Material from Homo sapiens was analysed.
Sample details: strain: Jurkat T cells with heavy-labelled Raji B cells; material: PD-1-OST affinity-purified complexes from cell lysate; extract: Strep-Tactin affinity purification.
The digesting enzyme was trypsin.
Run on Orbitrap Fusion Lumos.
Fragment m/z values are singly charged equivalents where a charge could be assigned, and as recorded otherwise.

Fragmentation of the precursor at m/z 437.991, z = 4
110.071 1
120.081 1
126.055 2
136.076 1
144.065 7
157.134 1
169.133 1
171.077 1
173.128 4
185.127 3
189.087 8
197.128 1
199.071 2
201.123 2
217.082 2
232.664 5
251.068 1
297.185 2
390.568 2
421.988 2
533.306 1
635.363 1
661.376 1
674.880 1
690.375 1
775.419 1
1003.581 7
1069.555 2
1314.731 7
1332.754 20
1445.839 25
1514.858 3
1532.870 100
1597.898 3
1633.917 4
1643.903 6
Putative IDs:
1. DTSLYR[Label:13C(6)15N(4)]PALEELR[Label:13C(6)15N(4)]R[Label:13C(6)15N(4)]	0.99
Modifications: a heavy SILAC label on R6, a heavy SILAC label on R13 and a heavy SILAC label on R14 | Theoretical neutral mass: 1747.9359 Da | Bonds covered: 9 of 13 | Measured neutral mass: 1747.935 Da
Matched peaks:
185.127  y1
232.664  y3(2+)
297.185  y4(2+)
1003.581  y8
390.568  y9(3+)
1332.754  y10
1445.839  y11
1532.870  y12
1633.917  y13
217.082  b2
1514.858  y12-H2O
199.071  b2-H2O
189.087  a2
173.128  int. SL-CO
201.123  int. SL
136.076  Imm-Y